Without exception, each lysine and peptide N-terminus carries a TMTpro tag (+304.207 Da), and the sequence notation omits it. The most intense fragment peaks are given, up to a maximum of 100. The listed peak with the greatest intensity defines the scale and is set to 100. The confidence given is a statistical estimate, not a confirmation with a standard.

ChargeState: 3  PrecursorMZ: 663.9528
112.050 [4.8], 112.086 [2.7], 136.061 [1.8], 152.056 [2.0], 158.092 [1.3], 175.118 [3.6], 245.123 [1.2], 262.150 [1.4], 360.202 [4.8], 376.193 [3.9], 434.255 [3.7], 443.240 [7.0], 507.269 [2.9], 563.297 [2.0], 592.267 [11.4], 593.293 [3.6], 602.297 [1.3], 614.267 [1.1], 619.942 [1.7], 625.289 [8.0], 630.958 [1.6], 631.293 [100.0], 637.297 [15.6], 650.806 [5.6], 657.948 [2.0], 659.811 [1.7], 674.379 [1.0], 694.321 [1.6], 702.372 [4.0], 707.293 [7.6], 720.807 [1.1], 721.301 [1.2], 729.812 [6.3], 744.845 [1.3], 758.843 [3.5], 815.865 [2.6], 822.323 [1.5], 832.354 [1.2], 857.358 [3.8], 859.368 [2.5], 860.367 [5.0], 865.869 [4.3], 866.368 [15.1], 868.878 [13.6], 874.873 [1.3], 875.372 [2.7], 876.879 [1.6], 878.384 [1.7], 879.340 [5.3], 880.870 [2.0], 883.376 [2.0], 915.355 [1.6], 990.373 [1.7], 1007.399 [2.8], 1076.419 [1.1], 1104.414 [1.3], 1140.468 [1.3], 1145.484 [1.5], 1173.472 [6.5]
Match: EERPS(ph)QGDDSENSR (prob. 99%)
PTMs: phosphorylation on S5; Chemical formula: C68[13C]7H122N23[15N]2O36P; Error: -1.6 ppm; Intensity explained: 65%; Neutral mass: 1988.837 Da; Stretches of unproven order: P4-S5, S10-E11
Matched peaks: y1 = 175.118 | y2 = 262.150 | y3 = 376.193 | y5 = 592.267 | y6 = 707.293 | y7 = 822.323 | y8 = 879.340 | y9 = 1007.399 | b1 = 434.255 | b2 = 563.297 | b3^2 = 360.202 | y1-NH3 = 158.092 | y2-NH3 = 245.123 | y9-NH3 = 990.373 | y10-H3PO4 = 1076.419 | y11-H3PO4 = 1173.472 | y13-H3PO4^2 = 729.812 | b3-NH3 = 702.372 | b5-H3PO4^2 = 443.240 | b6-H3PO4^2 = 507.269 | b8-H3PO4^2 = 593.293 | b9-H3PO4^2 = 650.806 | b10-H3PO4^2 = 694.321 | b11-H3PO4^2 = 758.843 | b12-H3PO4^2 = 815.865 | parent-H3PO4^3 = 631.293 | parent-H2O^3 = 657.948 | Imm-R-NH3 = 112.086

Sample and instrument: Sample details: fraction: 1. For digestion, trypsin was used. Note that fragmentation was by HCD.